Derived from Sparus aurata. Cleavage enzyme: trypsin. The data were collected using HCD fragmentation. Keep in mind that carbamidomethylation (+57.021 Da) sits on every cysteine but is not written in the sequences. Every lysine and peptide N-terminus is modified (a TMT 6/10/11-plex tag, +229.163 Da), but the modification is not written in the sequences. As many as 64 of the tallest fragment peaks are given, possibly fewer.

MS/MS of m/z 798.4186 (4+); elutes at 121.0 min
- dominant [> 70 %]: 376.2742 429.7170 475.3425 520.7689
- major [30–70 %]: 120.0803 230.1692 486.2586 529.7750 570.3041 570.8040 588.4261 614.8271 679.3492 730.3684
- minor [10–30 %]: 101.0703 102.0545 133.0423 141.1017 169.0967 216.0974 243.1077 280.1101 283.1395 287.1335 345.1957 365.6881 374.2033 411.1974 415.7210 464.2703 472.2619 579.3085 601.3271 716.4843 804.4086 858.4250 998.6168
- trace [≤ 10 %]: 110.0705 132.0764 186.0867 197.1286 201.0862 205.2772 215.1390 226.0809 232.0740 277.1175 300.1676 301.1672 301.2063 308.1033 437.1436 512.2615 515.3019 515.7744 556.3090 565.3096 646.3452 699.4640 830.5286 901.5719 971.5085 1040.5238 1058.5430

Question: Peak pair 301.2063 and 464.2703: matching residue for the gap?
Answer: With a residue mass of 163.0633, tyrosine (Y) matches the gap of 163.0640.

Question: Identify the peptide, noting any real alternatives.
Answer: AYHEQLSVAEITNACFEPANQLVK
P(correct): 0.99

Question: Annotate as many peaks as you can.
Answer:
m/z 101.0703: imm(Q)
m/z 102.0545: imm(E)
m/z 110.0705: imm(H)
m/z 120.0803: imm(F)
m/z 133.0423: imm(C(cam))
m/z 141.1017: internal-PA-CO
m/z 169.0967: internal-PA
m/z 186.0867: internal-NA
m/z 197.1286: internal-IT-H2O
m/z 201.0862: internal-AE
m/z 215.1390: internal-IT
m/z 216.0974: internal-TN
m/z 230.1692: intact tag
m/z 232.0740: internal-AC
m/z 243.1077: internal-NQ
m/z 277.1175: internal-FE
m/z 280.1101: internal-CF-CO
m/z 283.1395: internal-PAN
m/z 287.1335: internal-TNA
m/z 301.1672: b3++
m/z 301.2063: b1+
m/z 308.1033: internal-CF
m/z 365.6881: b4++
m/z 376.2742: y1+
m/z 411.1974: internal-PANQ
m/z 429.7170: b5++
m/z 437.1436: internal-CFE
m/z 464.2703: b2+
m/z 475.3425: y2+
m/z 486.2586: b6++
m/z 520.7689: b7-H2O++
m/z 529.7750: b7++
m/z 570.3041: b8-H2O++
m/z 570.8040: b8-H2O++ 13C
m/z 579.3085: b8++
m/z 588.4261: y3+
m/z 601.3271: b3+
m/z 614.8271: b9++
m/z 679.3492: b10++
m/z 699.4640: y4-NH3+
m/z 716.4843: y4+
m/z 730.3684: b4+
m/z 830.5286: y5+
m/z 858.4250: b5+
m/z 901.5719: y6+
m/z 971.5085: b6+
m/z 998.6168: y7+
m/z 1040.5238: b7-H2O+
m/z 1058.5430: b7+

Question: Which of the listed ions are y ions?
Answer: y1, y2, y3, y4, y5, y6 and y7.

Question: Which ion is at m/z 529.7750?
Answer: m/z 529.7750 represents b7++, namely the first 7 residues (AYHEQLS), charge 2+.

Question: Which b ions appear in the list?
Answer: b1, b2, b3, b4, b5, b6, b7, b8, b9 and b10.

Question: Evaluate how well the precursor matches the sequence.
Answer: The calculated m/z equals 798.4206; accordingly, the error equals -2.5 ppm.